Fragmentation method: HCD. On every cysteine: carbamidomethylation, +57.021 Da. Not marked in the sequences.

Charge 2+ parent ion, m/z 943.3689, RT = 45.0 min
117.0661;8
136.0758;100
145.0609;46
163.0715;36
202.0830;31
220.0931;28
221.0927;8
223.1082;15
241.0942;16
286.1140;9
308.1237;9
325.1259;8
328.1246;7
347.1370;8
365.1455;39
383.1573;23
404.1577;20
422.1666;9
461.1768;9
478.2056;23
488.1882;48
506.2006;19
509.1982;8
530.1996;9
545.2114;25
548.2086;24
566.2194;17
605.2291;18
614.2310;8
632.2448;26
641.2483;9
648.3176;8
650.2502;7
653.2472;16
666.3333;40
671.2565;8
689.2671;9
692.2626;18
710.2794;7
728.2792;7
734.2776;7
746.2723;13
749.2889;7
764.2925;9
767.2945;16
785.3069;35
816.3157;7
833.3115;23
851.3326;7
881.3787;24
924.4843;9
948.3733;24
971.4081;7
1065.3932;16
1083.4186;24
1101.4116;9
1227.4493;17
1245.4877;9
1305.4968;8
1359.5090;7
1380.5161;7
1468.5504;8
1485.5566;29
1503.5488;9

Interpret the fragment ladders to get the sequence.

Charge 2+ and m/z 943.3689 put the neutral mass of the precursor at 1884.723 Da.

We read the y series from the C-terminus, starting from water plus a proton (19.018):
y2 163.0715: +144.0537 = tentatively G + S, order unknown
y3 220.0931: +57.0216 = G
y4 383.1573: +163.0642 = Y
y ion 641.2483: +258.0910 = a mass that would fit E + E
y ion 728.2792: +87.0309 = S
y ion 785.3069: +57.0277 = G
y ion 948.3733: +163.0664 = Y
y ion 1380.5161: +432.1428 = a stretch of undetermined residues
Last y ion to MH+: 505.21 = a stretch of undetermined residues

Reading the b ions from the N-terminus, with a proton (1.007) as the start:
b ion 286.1140: +285.1067 = a stretch of undetermined residues
b ion 506.2006: +220.0866 = tentatively G + Y, order unknown
b ion 650.2502: +144.0496 = tentatively G + S, order unknown
b ion 764.2925: +114.0423 = a mass that would fit N, or G + G
b ion 851.3326: +87.0401 = S
b ion 1101.4116: +250.0790 = tentatively S + Y, order unknown
b ion 1359.5090: +258.0974 = a mass that would fit E + E
b ion 1503.5488: +144.0398 = tentatively G + S, order unknown

b 851.3326 plus y 948.3733 differs from the neutral mass plus two protons by 87.03 = S
b 1359.5090 plus y 641.2483 differs from the neutral mass plus two protons by 114.02 = a stretch of undetermined residues

Partial sequence: <285.1067><220.0866><144.0496><114.0423>SSYGS<114.02><144.0398>YG<144.0537>.

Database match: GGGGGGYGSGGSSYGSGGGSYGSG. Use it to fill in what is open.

- GGGGG: calculated 285.107, observed 285.1067
- GY: calculated 220.085, observed 220.0866
- GS: calculated 144.053, observed 144.0496
- GG: calculated 114.043, observed 114.0423
- GG: calculated 114.043, observed 114.02
- GS: calculated 144.053, observed 144.0398
- SG: calculated 144.053, observed 144.0537
Calculated mass 1884.715 Da; observed 1884.723 Da.

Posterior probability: 99%
Fragment annotation: 163.0715 is y2, 220.0931 is y3, 383.1573 is y4, 641.2483 is y8, 728.2792 is y9, 785.3069 is y10, 948.3733 is y11, 1380.5161 is y17, 286.1140 is b5, 506.2006 is b7, 650.2502 is b9, 764.2925 is b11, 851.3326 is b12, 1101.4116 is b14, 1245.4877 is b16, 1359.5090 is b18, 1503.5488 is b20, 145.0609 is y2-H2O, 202.0830 is y3-H2O, 365.1455 is y4-H2O, 509.1982 is y6-H2O, 566.2194 is y7-H2O, 710.2794 is y9-H2O, 767.2945 is y10-H2O, 1305.4968 is y16-H2O, 325.1259 is b6-H2O, 488.1882 is b7-H2O, 545.2114 is b8-H2O, 632.2448 is b9-H2O, 689.2671 is b10-H2O, 746.2723 is b11-H2O, 833.3115 is b12-H2O, 1083.4186 is b14-H2O, 1227.4493 is b16-H2O, 1485.5566 is b20-H2O, 478.2056 is a7, 221.0927 is internal GY, 308.1237 is internal YGS, 136.0758 is imm. Y